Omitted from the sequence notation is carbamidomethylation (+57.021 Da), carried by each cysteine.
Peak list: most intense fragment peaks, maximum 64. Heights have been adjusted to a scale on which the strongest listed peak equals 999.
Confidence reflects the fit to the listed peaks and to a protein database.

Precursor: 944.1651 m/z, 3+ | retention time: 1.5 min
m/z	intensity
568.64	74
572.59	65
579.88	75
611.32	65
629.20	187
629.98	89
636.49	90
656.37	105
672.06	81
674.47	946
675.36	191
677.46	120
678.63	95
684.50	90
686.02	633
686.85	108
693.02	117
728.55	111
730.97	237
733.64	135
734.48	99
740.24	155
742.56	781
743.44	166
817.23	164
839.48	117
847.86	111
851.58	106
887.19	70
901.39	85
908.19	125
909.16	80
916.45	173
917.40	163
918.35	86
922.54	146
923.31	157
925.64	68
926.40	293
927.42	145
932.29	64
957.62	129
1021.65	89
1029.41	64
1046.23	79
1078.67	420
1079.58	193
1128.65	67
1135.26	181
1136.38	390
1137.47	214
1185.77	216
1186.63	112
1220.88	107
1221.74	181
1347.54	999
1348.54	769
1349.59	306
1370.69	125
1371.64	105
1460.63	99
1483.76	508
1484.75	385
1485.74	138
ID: VQQLIHPGAEALLLPNPISVEM(+15.99)SAMR, 0.50; VQQLIHPGAEALLLPNPISVEMSAM(+15.99)R, 0.40
Too few site-determining ions to place the modification firmly.
Ions assigned (first sequence):
y5: 611.32
y6: 740.24
y10: 1136.38
y10²⁺: 568.64
y12: 1347.54
y12²⁺: 674.47
y13: 1460.63
y13²⁺: 730.97
b11²⁺: 572.59
b12²⁺: 629.20
b13: 1370.69
b13²⁺: 686.02
b14: 1483.76
b14²⁺: 742.56
b16²⁺: 847.86
b20²⁺: 1046.23
a9: 916.45
y8 or b9-H2O: 926.40
y10+i: 1137.47
y12+i: 1348.54
b13+i: 1371.64
b14+i: 1484.75

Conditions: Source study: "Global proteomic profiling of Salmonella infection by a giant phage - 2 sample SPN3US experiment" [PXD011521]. The study profiles the proteome of Salmonella enterica serovar Typhimurium cells infected with the giant phage SPN3US. It compares them with an uninfected culture at 20 minutes post infection. Each sample's gel lane was cut into six slices that were analysed separately. Protease used: trypsin. MS used: LTQ Orbitrap Velos. Fragment masses are of low resolution, good to about 0.5 m/z.